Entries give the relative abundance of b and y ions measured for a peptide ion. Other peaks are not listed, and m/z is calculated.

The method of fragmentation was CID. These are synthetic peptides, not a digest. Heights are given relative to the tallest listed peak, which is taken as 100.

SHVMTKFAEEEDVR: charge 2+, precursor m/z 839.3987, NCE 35
274.187 57 y2
324.167 42 b3
389.214 5 y3
416.213 1 b7^2
424.193 1 y7^2
455.207 13 b4
516.253 1 b9^2
518.257 10 y4
556.255 16 b5
561.775 2 y9^2
580.774 1 b10^2
612.299 2 y10^2
645.295 1 b11^2
647.299 24 y5
677.819 3 y11^2
684.350 23 b6
702.809 2 b12^2
727.353 37 y12^2
752.343 2 b13^2
776.342 27 y6
795.883 12 y13^2
831.418 30 b7
847.379 24 y7
902.455 13 b8
994.448 100 y8
1031.498 18 b9
1122.543 38 y9
1160.541 8 b10
1223.590 38 y10
1289.583 6 b11
1354.631 48 y11
1404.610 79 b12
1453.699 19 y12
1503.678 7 b13
1590.758 1 y13

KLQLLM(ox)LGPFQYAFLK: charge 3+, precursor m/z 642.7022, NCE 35
185.626 1 b3^2
242.168 3 b4^2
242.186 3 b2
260.197 4 y2
321.186 1 y5^2
370.245 4 b3
372.228 15 b6^2
385.216 2 y6^2
407.265 15 y3
428.770 9 b7^2
457.281 44 b8^2
478.302 8 y4
483.329 10 b4
505.807 3 b9^2
507.276 100 y8^2
535.787 25 y9^2
579.341 13 b10^2
592.329 18 y10^2
596.413 27 b5
665.847 35 y11^2
722.389 14 y12^2
724.902 8 b12^2
743.448 26 b6
760.421 17 b13^2
769.424 21 y6
778.931 9 y13^2
833.955 13 b14^2
842.960 6 y14^2
856.532 17 b7
890.497 19 b15^2
899.502 1 y15^2
913.554 57 b8
916.493 8 y7
1010.607 1 b9
1013.545 100 y8
1070.567 19 y9
1157.675 2 b10
1183.651 7 y10
1285.734 1 b11
1330.686 1 y11

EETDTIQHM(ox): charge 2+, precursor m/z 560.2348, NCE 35
166.053 3 y1
259.092 6 b2
272.631 1 y4^2
303.112 53 y2
323.155 1 y5^2
360.140 2 b3
380.668 1 y6^2
431.171 100 y3
431.192 100 y7^2
475.167 2 b4
477.712 2 b8^2
495.713 1 y8^2
544.255 55 y4
576.215 2 b5
645.302 33 y5
689.299 6 b6
760.329 23 y6
817.357 3 b7
861.377 23 y7
954.416 3 b8
990.420 1 y8

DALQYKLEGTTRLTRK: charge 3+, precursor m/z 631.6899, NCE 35
187.071 3 b2
259.176 1 y4^2
300.155 10 b3
303.214 1 y2
337.227 1 y5^2
360.190 1 b6^2
404.262 2 y3
428.214 4 b4
438.275 1 y7^2
466.785 26 y8^2
481.253 1 b8^2
509.764 2 b9^2
517.346 4 y4
531.307 9 y9^2
560.288 1 b10^2
587.849 66 y10^2
591.277 9 b5
651.896 51 y11^2
673.447 1 y5
688.862 3 b12^2
719.372 2 b6
733.428 100 y12^2
745.404 2 b13^2
774.494 2 y6
795.928 2 b14^2
797.457 90 y13^2
832.456 4 b7
853.999 22 y14^2
873.979 5 b15^2
875.542 1 y7
889.518 4 y15^2
932.564 2 y8
961.499 9 b8
1018.520 1 b9
1061.606 1 y9
1119.568 1 b10
1174.690 1 y10
1302.785 1 y11
1376.717 1 b12

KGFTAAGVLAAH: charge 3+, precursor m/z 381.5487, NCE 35
114.061 1 y2^2
149.579 1 y3^2
156.077 19 y1
167.100 1 b3^2
186.124 1 b2
206.121 23 y4^2
227.114 7 y2
253.142 2 b5^2
255.655 6 y5^2
284.166 12 y6^2
288.661 9 b6^2
298.151 40 y3
317.171 9 b7^2
319.685 11 y7^2
333.192 2 b3
355.203 5 y8^2
366.706 91 b8^2
411.235 100 y4
423.248 58 b9^2
434.240 1 b4
458.766 9 b10^2
494.285 3 b11^2
507.772 9 y11^2
510.303 6 y5
567.325 10 y6
576.314 12 b6
633.336 36 b7
638.362 1 y7
709.399 1 y8
732.404 22 b8
845.488 1 b9

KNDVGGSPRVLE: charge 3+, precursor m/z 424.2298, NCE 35
122.076 1 b2^2
148.060 31 y1
229.124 1 b4^2
243.145 1 b2
257.635 2 b5^2
258.661 1 y4^2
261.145 8 y2
286.145 2 b6^2
307.187 56 y5^2
329.661 43 b7^2
350.703 8 y6^2
358.172 5 b3
360.213 11 y3
378.188 1 b8^2
379.214 4 y7^2
407.725 6 y8^2
456.238 2 b9^2
457.241 7 b4
457.259 7 y9^2
505.773 15 b10^2
514.262 7 b5
516.314 10 y4
562.315 100 b11^2
571.283 12 b6
613.367 58 y5
658.315 17 b7
700.399 2 y6
755.368 1 b8
757.420 1 y7
814.442 1 y8

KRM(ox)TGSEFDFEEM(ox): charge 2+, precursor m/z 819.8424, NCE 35
285.203 3 b2
295.096 10 y2
339.174 1 b6^2
424.138 2 y3
432.239 1 b3
477.229 1 b8^2
533.286 2 b4
534.743 9 b9^2
571.207 34 y4
590.308 6 b5
608.277 5 b10^2
672.798 29 b11^2
677.340 5 b6
686.234 6 y5
737.319 100 b12^2
755.795 78 y12^2
806.383 9 b7
833.302 6 y6
953.451 16 b8
962.345 2 y7
1049.377 3 y8
1068.478 60 b9
1106.398 3 y9
1207.446 1 y10
1215.546 20 b10
1344.589 24 b11
1354.481 3 y11
1473.631 6 b12
1510.583 4 y12

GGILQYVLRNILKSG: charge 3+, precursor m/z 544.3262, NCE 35
163.071 2 y2
202.629 1 y4^2
228.134 21 b3
259.171 1 y5^2
291.166 8 y3
316.192 1 y6^2
341.218 16 b4
394.243 34 y7^2
404.250 96 y4
450.785 51 y8^2
469.277 15 b5
500.801 100 b9^2
517.334 12 y5
557.822 35 b10^2
581.851 34 y10^2
614.364 94 b11^2
631.377 56 y6
632.340 24 b6
645.880 68 y11^2
670.906 40 b12^2
702.422 92 y12^2
731.409 13 b7
734.954 27 b13^2
758.964 13 y13^2
778.470 17 b14^2
787.475 1 y14^2
787.478 1 y7
844.493 11 b8
900.562 1 y8
999.631 1 y9
1000.594 4 b9
1114.637 4 b10
1227.721 1 b11
1340.805 3 b12